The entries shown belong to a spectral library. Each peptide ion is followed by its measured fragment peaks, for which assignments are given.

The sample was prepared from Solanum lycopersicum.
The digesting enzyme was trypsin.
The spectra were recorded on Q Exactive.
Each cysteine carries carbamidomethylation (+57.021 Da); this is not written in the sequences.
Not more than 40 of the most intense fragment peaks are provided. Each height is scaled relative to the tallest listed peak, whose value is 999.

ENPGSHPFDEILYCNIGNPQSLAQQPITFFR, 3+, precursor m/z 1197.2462
- 115.086|56
- 136.076|182 "Imm-Y"
- 175.119|91 "y1+"
- 226.118|270 "internal PQ"
- 226.202|51
- 275.081|62 "internal CN"
- 295.138|49
- 313.151|153 "a3+"
- 322.187|95 "y2+"
- 426.234|78 "internal PQSL"
- 438.144|60 "internal YCN"
- 469.257|82 "y3+"
- 570.304|258 "y4+"
- 622.260|83 "b6+"
- 753.390|67
- 758.410|52 "y13-NH3++"
- 766.917|251 "y13++"
- 767.902|66
- 780.441|999 "y6+"
- 830.856|63
- 908.497|329 "y7+"
- 1036.560|430 "y8+"
- 1095.528|67
- 1107.595|552 "y9+"
- 1109.583|84
- 1110.437|60 "b10+"
- 1220.683|241 "y10+"
- 1223.531|184 "b11+"
- 1224.517|78
- 1307.707|438 "y11+"
- 1318.601|61 "b12-H2O+"
- 1336.618|283 "b12+"
- 1419.726|57
- 1499.683|177 "b13+"
- 1532.824|573 "y13+"
- 1534.807|221
- 1703.883|323 "y15+"
- 2040.925|76
- 2041.902|71
- 2057.895|167 "b18+"
How sure: 99%

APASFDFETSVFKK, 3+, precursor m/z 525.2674
- 110.072|163
- 120.081|999 "Imm-F"
- 129.103|498 "y1-H2O+"
- 130.086|75 "y1-NH3+"
- 136.076|166
- 141.102|371 "a2+"
- 147.113|156 "y1+"
- 169.097|310 "b2+"
- 173.129|77
- 175.119|178
- 187.144|495
- 207.113|160 "internal SF-CO"
- 215.139|145
- 235.108|113 "internal SF"
- 238.118|68 "internal PAS-H2O"
- 256.130|93 "internal PAS"
- 270.146|80
- 275.207|150 "y2+"
- 276.171|241 "internal FK"
- 284.161|43
- 302.171|44
- 318.155|194
- 350.136|86 "internal SFD"
- 369.200|79
- 418.213|42
- 422.275|264 "y3+"
- 474.759|42
- 498.242|174
- 518.225|177 "internal PASFD"
- 521.348|45 "y4+"
- 589.263|114 "b6+"
- 608.375|156 "y5+"
- 635.299|257
- 709.424|268 "y6+"
- 748.384|82
- 820.463|83 "y7-H2O+"
- 835.417|353
- 838.462|133 "y7+"
- 985.545|74 "y8+"
- 1100.561|112 "y9+"
How sure: 98%

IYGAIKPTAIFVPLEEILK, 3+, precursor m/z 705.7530
- 120.081|732 "Imm-F"
- 129.102|312 "y1-H2O+"
- 136.076|225 "Imm-Y"
- 147.113|52 "y1+"
- 183.149|113 "internal PL-CO"
- 211.144|56 "internal PL"
- 242.150|40 "internal GAI"
- 249.160|330 "a2+"
- 260.198|44 "y2+"
- 277.156|103 "b2+"
- 292.128|42 "internal YGA"
- 340.187|94 "internal PLE"
- 372.177|37 "internal LEE"
- 375.291|97
- 383.227|39 "internal PTAI"
- 405.215|161 "b4+"
- 421.255|346 "y7++"
- 469.228|304 "internal PLEE"
- 502.323|41 "y4+"
- 511.325|108
- 518.297|54 "b5+"
- 554.321|48
- 582.312|258 "internal PLEEI"
- 599.433|87
- 631.367|111 "y5+"
- 658.395|55
- 667.403|50
- 695.399|101 "internal PLEEIL"
- 744.452|127 "y6+"
- 752.462|88
- 841.501|999 "y7+"
- 899.538|51
- 915.531|245 "b9+"
- 940.572|117 "y8+"
- 1028.617|310 "b10+"
- 1062.598|46
- 1087.637|54 "y9+"
- 1175.684|113 "b11+"
- 1469.854|98 "y13+"
- 1470.865|112 "y13+ iso1"
How sure: 99%

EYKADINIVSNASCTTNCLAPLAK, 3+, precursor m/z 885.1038
- 129.102|279 "y1-H2O+"
- 130.086|55 "y1-NH3+"
- 133.043|43 "Imm-C(cam)"
- 136.076|43 "Imm-Y"
- 147.113|128 "y1+"
- 159.091|44
- 183.149|43 "internal PL-CO"
- 200.140|46 "y2-H2O+"
- 202.083|39 "internal SN"
- 211.144|90 "internal PL"
- 218.150|224 "y2+"
- 228.135|42 "internal IN"
- 273.120|49 "internal SNA"
- 282.182|138 "internal LAP"
- 428.288|999 "y4+"
- 474.243|46 "b8++"
- 499.324|280 "y5+"
- 589.261|45 "b5-H2O+"
- 612.410|94 "y6+"
- 650.831|49 "b12-H2O++"
- 702.355|34 "b6-H2O+"
- 720.355|44 "b6+"
- 772.438|128 "y7+"
- 799.368|50
- 816.388|53 "b7-H2O+"
- 817.377|108 "b7-NH3+"
- 834.401|188 "b7+"
- 887.474|37
- 929.470|59 "b8-H2O+"
- 931.452|42
- 947.487|173 "b8+"
- 987.529|178 "y9+"
- 1046.556|98 "b9+"
- 1088.580|151 "y10+"
- 1248.604|102 "y11+"
- 1250.613|36
- 1289.627|90
- 1335.641|171 "y12+"
- 1406.653|53
- 1607.759|57 "y15+"
How sure: 99%